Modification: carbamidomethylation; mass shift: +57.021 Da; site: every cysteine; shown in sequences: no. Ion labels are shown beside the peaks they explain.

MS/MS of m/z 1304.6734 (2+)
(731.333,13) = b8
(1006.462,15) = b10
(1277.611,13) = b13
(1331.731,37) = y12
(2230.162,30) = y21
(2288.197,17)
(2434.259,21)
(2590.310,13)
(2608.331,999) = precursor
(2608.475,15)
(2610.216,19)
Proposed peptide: SSFGPPSAFQTGIPTQGLLDAVVYR
How sure: 0.60
Observed mass: 2607.332 Da

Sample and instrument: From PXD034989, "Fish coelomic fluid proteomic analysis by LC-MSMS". The protease used was trypsin. Recorded on timsTOF Pro.